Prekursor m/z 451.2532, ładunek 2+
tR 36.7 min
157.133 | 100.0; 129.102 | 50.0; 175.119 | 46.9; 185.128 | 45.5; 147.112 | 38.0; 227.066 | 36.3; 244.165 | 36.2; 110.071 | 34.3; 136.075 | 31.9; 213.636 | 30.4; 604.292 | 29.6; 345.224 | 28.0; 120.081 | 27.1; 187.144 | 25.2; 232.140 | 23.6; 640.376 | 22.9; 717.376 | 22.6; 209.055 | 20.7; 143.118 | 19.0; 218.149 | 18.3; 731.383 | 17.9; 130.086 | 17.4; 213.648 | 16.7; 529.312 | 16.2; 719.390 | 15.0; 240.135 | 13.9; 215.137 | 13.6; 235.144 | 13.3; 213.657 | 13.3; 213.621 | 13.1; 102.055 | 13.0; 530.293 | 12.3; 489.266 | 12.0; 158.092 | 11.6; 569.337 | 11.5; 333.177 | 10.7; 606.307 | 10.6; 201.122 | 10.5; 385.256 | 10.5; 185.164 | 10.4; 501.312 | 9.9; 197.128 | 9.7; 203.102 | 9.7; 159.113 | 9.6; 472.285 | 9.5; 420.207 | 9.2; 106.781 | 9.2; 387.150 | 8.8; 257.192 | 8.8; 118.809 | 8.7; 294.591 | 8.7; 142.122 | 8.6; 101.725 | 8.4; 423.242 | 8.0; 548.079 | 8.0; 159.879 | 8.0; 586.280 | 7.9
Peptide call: ALLN[Deamidated]GVDAK (0.99)
PTMs: deamidation on N4 | Elemental formula: C39H68N10O14 | Calculated mass: 900.4916 Da | Error: +0.2 ppm | Cleavages seen: 6 of 8 | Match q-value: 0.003 | From protein: Ubiquitin carboxyl-terminal hydrolase 36 (Usp36, B1AQJ2) | Stretches of unproven order: A1-L2, G5-V6
Peak labels:
147.112 → y1
218.149 → y2
333.177 → y3
489.266 → y5
604.292 → y6
717.376 → y7
185.128 → b2
129.102 → y1-H2O
130.086 → y1-NH3
201.122 → y2-NH3
586.280 → y6-H2O
157.133 → a2
387.150 → internal N[Deamidated]GVD

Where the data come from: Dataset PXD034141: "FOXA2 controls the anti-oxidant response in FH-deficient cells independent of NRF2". In terms of species, the sample is from Mus musculus. Experimental condition: strain: Fh1-/- clone 1 cell line; material: cells; genotype: Fh1 knockout; time: 48 hours culture; extract: RIME immunoprecipitation, on-bead tryptic digest. Digest: trypsin. Fragmentation by HCD; spectra measured on Q Exactive HF.